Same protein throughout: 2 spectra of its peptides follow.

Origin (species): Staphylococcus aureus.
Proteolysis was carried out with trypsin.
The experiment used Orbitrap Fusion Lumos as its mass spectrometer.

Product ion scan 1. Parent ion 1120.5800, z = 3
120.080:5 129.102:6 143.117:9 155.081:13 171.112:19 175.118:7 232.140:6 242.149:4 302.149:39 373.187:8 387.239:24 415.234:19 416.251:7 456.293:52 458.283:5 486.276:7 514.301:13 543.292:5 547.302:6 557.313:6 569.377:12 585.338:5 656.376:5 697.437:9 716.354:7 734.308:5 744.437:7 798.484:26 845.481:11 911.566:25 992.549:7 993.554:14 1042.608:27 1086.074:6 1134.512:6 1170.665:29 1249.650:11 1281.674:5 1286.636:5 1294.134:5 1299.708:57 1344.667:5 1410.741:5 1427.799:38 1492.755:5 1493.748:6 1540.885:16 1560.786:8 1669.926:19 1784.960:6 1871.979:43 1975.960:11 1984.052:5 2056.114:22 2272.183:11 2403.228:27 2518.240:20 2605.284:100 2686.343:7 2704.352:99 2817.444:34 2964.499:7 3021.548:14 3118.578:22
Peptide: AVAPGFIVSDMTDALSDELKEQMLTQIPLAR - 0.99
Peak assignments:
120.080 5 immonium F
129.102 6 ?
143.117 9 a2
155.081 13 internal-PG
171.112 19 b2
175.118 7 y1
232.140 6 ?
242.149 4 b3
302.149 39 internal-PGF
373.187 8 internal-APGF
387.239 24 ?
415.234 19 internal-PGFI
416.251 7 ?
456.293 52 y4
458.283 5 ?
486.276 7 ?
514.301 13 internal-PGFIV
543.292 5 b6
547.302 6 ?
557.313 6 ?
569.377 12 y5
585.338 5 ?
656.376 5 b7
697.437 9 y6
716.354 7 ?
734.308 5 ?
744.437 7 ?
798.484 26 y7
845.481 11 ?
911.566 25 y8
992.549 7 ?
993.554 14 ?
1042.608 27 y9
1086.074 6 y19²⁺
1134.512 6 ?
1170.665 29 y10
1249.650 11 ?
1281.674 5 ?
1286.636 5 ?
1294.134 5 y23-H2O²⁺
1299.708 57 y11
1344.667 5 ?
1410.741 5 ?
1427.799 38 y12
1492.755 5 ?
1493.748 6 ?
1540.885 16 y13
1560.786 8 ?
1669.926 19 y14
1784.960 6 y15
1871.979 43 y16
1975.960 11 ?
1984.052 5 ?
2056.114 22 y18
2272.183 11 y20
2403.228 27 y21
2518.240 20 y22
2605.284 100 y23
2686.343 7 y24-H2O
2704.352 99 y24
2817.444 34 y25
2964.499 7 y26
3021.548 14 y27
3118.578 22 y28

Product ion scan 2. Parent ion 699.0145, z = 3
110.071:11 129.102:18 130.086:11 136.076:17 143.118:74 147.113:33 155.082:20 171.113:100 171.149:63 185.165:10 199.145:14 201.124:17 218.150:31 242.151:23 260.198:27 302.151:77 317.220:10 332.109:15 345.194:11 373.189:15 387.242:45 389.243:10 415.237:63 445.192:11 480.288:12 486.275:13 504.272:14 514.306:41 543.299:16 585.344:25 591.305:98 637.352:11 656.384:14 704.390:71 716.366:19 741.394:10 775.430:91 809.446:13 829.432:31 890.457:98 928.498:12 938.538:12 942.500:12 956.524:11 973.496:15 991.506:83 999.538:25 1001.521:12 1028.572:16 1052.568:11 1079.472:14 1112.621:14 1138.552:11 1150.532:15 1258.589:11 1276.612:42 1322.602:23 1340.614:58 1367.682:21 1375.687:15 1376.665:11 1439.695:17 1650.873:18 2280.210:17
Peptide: AVAPGFIVSDM[+15.9949]TDALSDELK - 0.99
Peak assignments:
110.071 11 ?
129.102 18 y1-H2O
130.086 11 y1-NH3
136.076 17 ?
143.118 74 a2
147.113 33 y1
155.082 20 internal-PG
171.113 100 b2
171.149 63 ?
185.165 10 ?
199.145 14 ?
201.124 17 internal-LS
218.150 31 ?
242.151 23 b3
260.198 27 y2
302.151 77 internal-PGF
317.220 10 ?
332.109 15 ?
345.194 11 ?
373.189 15 internal-APGF
387.242 45 ?
389.243 10 y3
415.237 63 internal-PGFI
445.192 11 ?
480.288 12 ?
486.275 13 ?
504.272 14 y4
514.306 41 internal-PGFIV
543.299 16 b6
585.344 25 ?
591.305 98 y5
637.352 11 ?
656.384 14 b7
704.390 71 y6
716.366 19 ?
741.394 10 ?
775.430 91 y7
809.446 13 ?
829.432 31 ?
890.457 98 y8
928.498 12 ?
938.538 12 ?
942.500 12 ?
956.524 11 ?
973.496 15 y9-H2O
991.506 83 y9
999.538 25 ?
1001.521 12 ?
1028.572 16 ?
1052.568 11 ?
1079.472 14 ?
1112.621 14 ?
1138.552 11 y10
1150.532 15 ?
1258.589 11 ?
1276.612 42 y12-CH4SO
1322.602 23 y12-H2O
1340.614 58 y12
1367.682 21 ?
1375.687 15 ?
1376.665 11 ?
1439.695 17 ?
1650.873 18 ?
2280.210 17 ?

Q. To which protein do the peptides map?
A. 3-oxoacyl-[acyl-carrier-protein] reductase FabG (fabG, P0A0H9).

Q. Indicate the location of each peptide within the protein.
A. AVAPGFIVSDMTDALSDELK (181-200), AVAPGFIVSDMTDALSDELKEQMLTQIPLAR (181-211).

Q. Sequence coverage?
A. Coverage = 31/246 residues = 13%.